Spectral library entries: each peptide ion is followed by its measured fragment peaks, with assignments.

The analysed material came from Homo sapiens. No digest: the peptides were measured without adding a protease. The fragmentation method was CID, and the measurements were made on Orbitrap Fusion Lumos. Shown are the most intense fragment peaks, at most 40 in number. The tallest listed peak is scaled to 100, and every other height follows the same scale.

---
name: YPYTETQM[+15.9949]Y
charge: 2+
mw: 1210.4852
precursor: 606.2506
data:
- [178.255, 93]
- [178.265, 100]
- [182.081, 10, "y1"]
- [283.111, 3]
- [311.106, 3, "y2-H2O"]
- [329.116, 34, "y2"]
- [424.186, 6, "b3"]
- [457.176, 5, "y3"]
- [465.734, 2]
- [506.262, 14]
- [506.707, 20]
- [512.731, 2]
- [515.712, 46]
- [515.759, 2]
- [525.234, 3, "b4"]
- [558.223, 28, "y4"]
- [558.875, 2]
- [564.102, 2]
- [565.246, 6]
- [568.365, 2]
- [574.250, 29, "precursor-CH4SO^2"]
- [578.770, 7]
- [583.247, 6]
- [584.908, 2]
- [587.804, 6]
- [587.965, 4]
- [588.243, 8]
- [588.732, 22]
- [588.793, 5]
- [640.636, 3]
- [642.871, 6]
- [654.277, 31, "b5"]
- [673.613, 3]
- [755.324, 9, "b6"]
- [788.314, 5, "y6"]
- [865.376, 11, "b7-H2O"]
- [883.383, 51, "b7"]
- [996.520, 2]
- [1012.411, 5, "b8-H2O"]
- [1030.418, 84, "b8"]
Match probability: 98%

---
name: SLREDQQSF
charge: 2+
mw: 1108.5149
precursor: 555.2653
data:
- [151.147, 13]
- [178.258, 100]
- [178.268, 7]
- [182.081, 4]
- [253.118, 14, "y2"]
- [357.224, 4, "b3"]
- [363.165, 5, "y3-H2O"]
- [414.732, 4]
- [419.742, 12]
- [428.747, 17]
- [450.269, 10]
- [454.712, 6]
- [455.210, 8, "y7^2"]
- [463.720, 15, "b8-H2O^2"]
- [464.214, 11, "b8-NH3^2"]
- [464.265, 17]
- [472.725, 26, "b8^2"]
- [486.297, 9]
- [506.571, 48]
- [506.905, 33]
- [514.760, 21]
- [524.778, 4]
- [525.281, 33]
- [528.741, 5]
- [531.796, 4]
- [537.257, 5]
- [537.747, 13]
- [572.700, 4]
- [601.292, 7, "b5"]
- [629.325, 10]
- [662.773, 7]
- [687.327, 5]
- [729.354, 14, "b6"]
- [750.840, 8]
- [757.420, 18]
- [785.308, 6]
- [838.476, 6]
- [856.491, 7]
- [857.411, 25, "b7"]
- [944.443, 10, "b8"]
Match probability: 85%
Other contenders: TVREQDQSF [15%]

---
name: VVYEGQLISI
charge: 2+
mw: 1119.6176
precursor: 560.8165
data:
- [151.076, 6]
- [151.088, 10]
- [178.262, 21]
- [219.134, 23, "y2"]
- [278.188, 7]
- [332.218, 3, "y3"]
- [362.207, 6, "b3"]
- [369.212, 6]
- [375.273, 2]
- [392.295, 38]
- [393.298, 100]
- [393.327, 3]
- [394.274, 12]
- [396.187, 12]
- [421.240, 6]
- [445.302, 16, "y4"]
- [458.275, 3]
- [460.253, 6]
- [477.780, 14]
- [495.268, 10]
- [515.264, 3]
- [518.316, 10]
- [525.291, 14]
- [533.272, 7]
- [542.205, 8]
- [542.336, 12]
- [542.806, 10]
- [543.215, 8]
- [543.258, 31]
- [543.303, 29]
- [586.280, 5]
- [600.605, 3]
- [676.331, 26, "b6"]
- [736.414, 6]
- [759.425, 8, "y7"]
- [789.413, 8, "b7"]
- [877.503, 3]
- [902.498, 68, "b8"]
- [988.534, 5]
- [989.530, 11, "b9"]
Match probability: 99%

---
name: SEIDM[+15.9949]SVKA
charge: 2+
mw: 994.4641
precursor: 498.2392
data:
- [151.086, 8]
- [154.050, 4]
- [171.076, 2]
- [178.258, 21]
- [189.087, 14, "a2"]
- [217.070, 2]
- [217.082, 42, "b2"]
- [218.150, 24, "y2"]
- [277.118, 2]
- [330.165, 8, "b3"]
- [390.201, 9, "y7^2"]
- [404.250, 5, "y4"]
- [406.698, 2]
- [426.254, 7]
- [427.231, 2]
- [431.739, 2]
- [440.249, 7]
- [453.685, 14]
- [453.717, 7, "b8^2"]
- [458.261, 5]
- [462.693, 4]
- [466.237, 7, "precursor-CH4SO^2"]
- [466.271, 4]
- [471.223, 6]
- [476.247, 2]
- [479.828, 2]
- [480.227, 15]
- [538.216, 7]
- [551.285, 6, "y5"]
- [574.215, 2, "b5-H2O"]
- [592.230, 6, "b5"]
- [632.321, 2]
- [666.313, 42, "y6"]
- [714.330, 2, "b7-CH4SO"]
- [719.299, 2]
- [742.308, 9]
- [760.318, 24, "b7-H2O"]
- [778.329, 57, "b7"]
- [779.398, 100, "y7"]
- [879.489, 2]
Match probability: 99%

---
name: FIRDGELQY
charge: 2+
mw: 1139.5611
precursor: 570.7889
data:
- [178.248, 5]
- [178.254, 46]
- [178.264, 100]
- [182.081, 5, "y1"]
- [292.129, 6, "y2-H2O"]
- [293.113, 6, "y2-NH3"]
- [310.139, 5, "y2"]
- [417.260, 6, "b3"]
- [423.708, 5]
- [424.736, 5]
- [464.738, 5]
- [466.253, 5]
- [471.247, 8, "b8-H2O^2"]
- [471.742, 8, "b8-NH3^2"]
- [472.186, 4]
- [480.251, 53, "b8^2"]
- [480.716, 3]
- [513.262, 4]
- [533.226, 5]
- [538.209, 7]
- [539.722, 4]
- [548.236, 9]
- [552.276, 5]
- [552.327, 4]
- [552.781, 5]
- [553.295, 6]
- [553.347, 4]
- [555.737, 4]
- [718.351, 13, "b6"]
- [724.371, 7]
- [724.695, 8]
- [760.367, 4]
- [765.403, 4]
- [766.483, 5]
- [831.436, 20, "b7"]
- [846.409, 5]
- [880.419, 10, "y7"]
- [913.549, 4]
- [959.497, 19, "b8"]
- [960.390, 8]
Match probability: 99%